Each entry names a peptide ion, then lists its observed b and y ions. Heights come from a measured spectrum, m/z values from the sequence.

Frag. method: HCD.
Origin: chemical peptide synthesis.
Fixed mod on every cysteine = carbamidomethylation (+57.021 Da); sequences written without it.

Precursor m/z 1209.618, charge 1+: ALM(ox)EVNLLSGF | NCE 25
'332.164': 6 [b3]
'423.224': 3 [y4]
'461.206': 20 [b4]
'536.308': 2 [y5]
'560.275': 30 [b5]
'650.351': 12 [y6]
'674.318': 27 [b6]
'749.419': 3 [y7]
'787.402': 100 [b7]
'878.462': 1 [y8]
'900.486': 59 [b8]
'987.518': 23 [b9]
'1025.497': 2 [y9]
'1044.539': 6 [b10]

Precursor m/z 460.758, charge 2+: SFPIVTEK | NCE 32
'147.113': 8 [y1]
'235.108': 14 [b2]
'276.155': 5 [y2]
'343.708': 95 [y6^2]
'377.203': 26 [y3]
'476.271': 49 [y4]
'589.356': 23 [y5]
'686.408': 100 [y6]

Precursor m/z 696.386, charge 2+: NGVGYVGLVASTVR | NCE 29
'136.074': 7 [imm Y]
'172.072': 36 [b2]
'175.119': 5 [y1]
'271.140': 58 [b3]
'274.187': 2 [y2]
'328.162': 14 [b4]
'375.235': 3 [y3]
'451.277': 1 [y9^2]
'462.267': 12 [y4]
'491.225': 8 [b5]
'532.809': 1 [y10^2]
'533.304': 23 [y5]
'590.293': 4 [b6]
'610.854': 2 [y12^2]
'632.373': 24 [y6]
'745.457': 12 [y7]
'760.399': 1 [b8]
'802.478': 100 [y8]
'859.467': 1 [b9]
'901.547': 55 [y9]
'1064.610': 17 [y10]
'1121.631': 96 [y11]
'1220.700': 2 [y12]

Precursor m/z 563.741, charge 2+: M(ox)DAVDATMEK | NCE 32
'147.113': 34 [y1]
'263.070': 79 [b2]
'276.155': 24 [y2]
'290.144': 6 [y5^2]
'334.107': 67 [b3]
'407.196': 21 [y3]
'433.175': 9 [b4]
'508.244': 22 [y4]
'548.202': 5 [b5]
'579.281': 38 [y5]
'694.308': 100 [y6]
'793.376': 70 [y7]
'864.413': 47 [y8]
'979.440': 28 [y9]

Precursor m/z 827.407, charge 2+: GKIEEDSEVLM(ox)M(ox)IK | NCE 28
'147.113': 27 [y1]
'186.124': 100 [b2]
'260.197': 10 [y2]
'299.208': 57 [b3]
'407.232': 17 [y3]
'428.250': 28 [b4]
'554.268': 26 [y4]
'557.293': 18 [b5]
'624.295': 9 [b11^2]
'667.352': 31 [y5]
'672.320': 26 [b6]
'697.813': 3 [b12^2]
'734.849': 3 [y12^2]
'759.352': 6 [b7]
'766.420': 20 [y6]
'798.897': 8 [y13^2]
'888.395': 13 [b8]
'895.463': 11 [y7]
'982.495': 29 [y8]
'987.463': 23 [b9]
'1097.522': 34 [y9]
'1100.547': 20 [b10]
'1226.564': 40 [y10]
'1247.582': 9 [b11]
'1355.607': 55 [y11]
'1394.618': 7 [b12]
'1468.691': 25 [y12]
'1507.702': 4 [b13]

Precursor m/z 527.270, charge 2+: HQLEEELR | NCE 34
'175.119': 25 [y1]
'266.125': 45 [b2]
'288.203': 47 [y2]
'379.209': 5 [b3]
'417.246': 11 [y3]
'508.251': 4 [b4]
'546.288': 19 [y4]
'637.294': 4 [b5]
'675.331': 27 [y5]
'766.337': 8 [b6]
'788.415': 100 [y6]
'916.473': 64 [y7]

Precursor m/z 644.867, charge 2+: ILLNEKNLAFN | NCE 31
'133.061': 68 [y1]
'227.175': 100 [b2]
'280.129': 64 [y2]
'340.259': 9 [b3]
'351.166': 3 [y3]
'413.245': 3 [b7^2]
'454.302': 5 [b4]
'469.787': 5 [b8^2]
'505.306': 3 [b9^2]
'578.840': 3 [b10^2]
'583.345': 9 [b5]
'706.388': 10 [y6]
'711.440': 3 [b6]
'825.483': 16 [b7]
'835.431': 10 [y7]
'938.567': 14 [b8]
'949.474': 25 [y8]
'1009.604': 40 [b9]
'1062.558': 36 [y9]
'1156.672': 8 [b10]
'1175.642': 6 [y10]